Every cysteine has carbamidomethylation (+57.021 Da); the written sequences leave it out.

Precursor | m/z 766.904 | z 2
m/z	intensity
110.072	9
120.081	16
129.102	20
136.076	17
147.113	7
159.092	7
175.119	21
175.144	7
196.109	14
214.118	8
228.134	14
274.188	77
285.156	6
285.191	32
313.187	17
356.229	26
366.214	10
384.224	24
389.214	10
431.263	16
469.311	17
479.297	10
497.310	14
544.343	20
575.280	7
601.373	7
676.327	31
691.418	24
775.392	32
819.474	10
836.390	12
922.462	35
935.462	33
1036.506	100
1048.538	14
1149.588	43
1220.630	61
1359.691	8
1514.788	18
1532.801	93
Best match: (fo)-KGVAINFVTADDVR
Probability: 0.85
Runners-up: something unlisted (confidence 0.15)
Mods: formylation on the N-terminus | Formula: C67H109N19O22 | Monoisotopic mass: 1531.7995 Da | Share of listed intensity explained: 78% | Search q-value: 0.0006 | Protein: ATP-dependent RNA helicase eIF4A (SMACR_00367, A0A8S8ZRD4) | Measured neutral mass: 1531.793 Da | Order not shown by the fragments: K1-G2, A10-D11
Annotation: y_9 at 1036.506, parent at 1532.801, y_2 at 274.188, y_11 at 1220.630, y_10 at 1149.588, y_8 at 922.462, y_7 at 775.392, a_3 at 285.191, y_6 at 676.327, a_4 at 356.229, b_4 at 384.224, y_1 at 175.119, a_1 at 129.102, b_3 at 313.187, a_5 at 469.311, Imm-F at 120.081, internal-IN at 228.134, b_5 at 497.310, b_2-H2O at 196.109, y_3 at 389.214, b_5-H2O at 479.297, b_4-H2O at 366.214, b_2 at 214.118, y_13-NH3 at 1359.691, y_5 at 575.280

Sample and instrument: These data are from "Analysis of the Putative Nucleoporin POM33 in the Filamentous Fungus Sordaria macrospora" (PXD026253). In terms of species, the sample is from Sordaria macrospora. Conditions of this sample: material: mycelium; medium: biomalt maize medium (BMM), liquid; time: 3 days growth; extract: anti-TagRFP-T pulldown, in-gel tryptic digest. Digestion was done with trypsin. Spectra were acquired on Q Exactive HF. Fragment m/z values are singly charged equivalents where a charge could be assigned, and as recorded otherwise.